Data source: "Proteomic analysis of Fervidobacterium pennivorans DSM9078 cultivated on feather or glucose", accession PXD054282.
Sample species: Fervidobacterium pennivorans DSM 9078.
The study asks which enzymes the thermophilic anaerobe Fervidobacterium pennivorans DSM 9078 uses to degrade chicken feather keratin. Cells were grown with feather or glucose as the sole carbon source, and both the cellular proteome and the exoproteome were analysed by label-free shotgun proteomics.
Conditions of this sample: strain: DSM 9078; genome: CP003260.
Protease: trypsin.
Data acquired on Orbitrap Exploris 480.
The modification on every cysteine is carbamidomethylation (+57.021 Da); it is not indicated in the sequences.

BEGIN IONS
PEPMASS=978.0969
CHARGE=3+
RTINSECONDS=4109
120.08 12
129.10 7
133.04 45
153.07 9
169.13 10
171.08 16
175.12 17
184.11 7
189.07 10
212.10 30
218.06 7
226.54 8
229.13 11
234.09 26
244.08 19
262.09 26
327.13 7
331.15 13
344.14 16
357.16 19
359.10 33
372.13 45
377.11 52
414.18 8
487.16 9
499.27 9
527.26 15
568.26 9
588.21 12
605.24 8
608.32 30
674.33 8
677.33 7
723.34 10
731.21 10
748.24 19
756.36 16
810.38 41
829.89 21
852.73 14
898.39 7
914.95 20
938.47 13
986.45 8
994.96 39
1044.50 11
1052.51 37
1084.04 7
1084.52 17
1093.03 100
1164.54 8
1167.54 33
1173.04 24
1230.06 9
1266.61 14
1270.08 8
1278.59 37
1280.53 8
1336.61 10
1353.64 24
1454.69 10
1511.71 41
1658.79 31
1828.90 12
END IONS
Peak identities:
y20²⁺: 1093.03
b3: 377.11
internal-PNC: 372.13
a1: 133.04
y7: 810.38
y14: 1511.71
y18²⁺: 994.96
y9: 1052.51
y23²⁺: 1278.59
y10: 1167.54
b3-H2O: 359.10
y15: 1658.79
internal-PN: 212.10
y5: 608.32
b2: 262.09
a2: 234.09
y12: 1353.64
y21²⁺: 1173.04
y15²⁺: 829.89
y17²⁺: 914.95
b6: 748.24
b2-H2O: 244.08
internal-CPV: 357.16
y1: 175.12
y20-NH3²⁺: 1084.52
y14²⁺: 756.36
internal-PVCGL: 527.26
y23³⁺: 852.73
y11: 1266.61
internal-CGL: 331.15
y8: 938.47
imm(F): 120.08
b5: 588.21
y17: 1828.90
y19²⁺: 1044.50
y2-NH3: 229.13
y13: 1454.69
y12-NH3: 1336.61
y6: 723.34
b6-NH3: 731.21
internal-DPNC: 487.16
internal-PNCPV: 568.26
y22²⁺: 1230.06
y23-NH3²⁺: 1270.08
y21-NH3²⁺: 1164.54
y18-NH3²⁺: 986.45
internal-PVCG: 414.18
internal-PVCGLF: 674.33
internal-PN-CO: 184.11
y12²⁺: 677.33
internal-CG: 218.06
internal-DPN: 327.13
Proposed peptides:
* CTDPNCPVCGLFGTSVDNKSDNTFAR | 99%
Modifications: only the fixed ones
Calculated mass: 2931.2586 Da
Mass error: +3.5 ppm
Matched intensity: 91%
Bond coverage: 20 of 25
Protein match: CRISPR system Cms endoribonuclease Csm3 (Ferpe_1552, H9UDM6)
Location: 79-104
Organism: Fervidobacterium pennivorans